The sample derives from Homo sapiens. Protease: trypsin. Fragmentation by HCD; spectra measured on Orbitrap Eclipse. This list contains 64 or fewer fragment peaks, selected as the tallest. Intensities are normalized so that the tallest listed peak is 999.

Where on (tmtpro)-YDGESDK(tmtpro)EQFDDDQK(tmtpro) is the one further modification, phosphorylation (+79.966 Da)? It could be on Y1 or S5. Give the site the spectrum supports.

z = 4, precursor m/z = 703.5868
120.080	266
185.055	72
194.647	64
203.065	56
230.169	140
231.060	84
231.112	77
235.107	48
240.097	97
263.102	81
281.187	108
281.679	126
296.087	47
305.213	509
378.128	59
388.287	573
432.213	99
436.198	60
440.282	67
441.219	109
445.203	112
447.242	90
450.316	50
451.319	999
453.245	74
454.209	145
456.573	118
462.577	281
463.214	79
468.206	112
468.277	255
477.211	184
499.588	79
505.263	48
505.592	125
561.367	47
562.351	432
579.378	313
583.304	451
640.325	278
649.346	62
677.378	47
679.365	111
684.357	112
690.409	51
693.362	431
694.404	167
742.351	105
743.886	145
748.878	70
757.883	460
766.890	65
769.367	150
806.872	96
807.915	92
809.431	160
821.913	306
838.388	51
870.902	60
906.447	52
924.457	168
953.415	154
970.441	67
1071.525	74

The modification is on S5: (tmtpro)-YDGES(ph)DK(tmtpro)EQFDDDQK(tmtpro). Ion evidence (b_1+ at 468.277, b_2+ at 583.304 and b_3+ at 640.325) fits S5, not Y1.

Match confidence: high, 99%
Fragment matches: y_1+ 451.319, y_2+ 579.378, y_3+ 694.404, y_4+ 809.431, y_5+ 924.457, y_6+ 1071.525, b_1+ 468.277, b_2+ 583.304, b_3+ 640.325, b_4+ 769.367, b_7++ 742.351, b_8++ 806.872, b_9++ 870.902, y_2-H2O+ 561.367, y_2-NH3+ 562.351, y_2-NH3++ 281.679, y_3-NH3+ 677.378, y_5-H2O+ 906.447, b_5-H3PO4+ 838.388, b_6-H3PO4+ 953.415, b_7-H3PO4++ 693.362, b_8-H3PO4++ 757.883, b_9-H3PO4++ 821.913, a_1+ 440.282, int(DD-CO) 203.065, int(DD) 231.060, int(FD-CO) 235.107, int(FD) 263.102, int(FDD) 378.128, int(K(tmtpro)EQ) 690.409, imm(F) 120.080, intact tag 305.213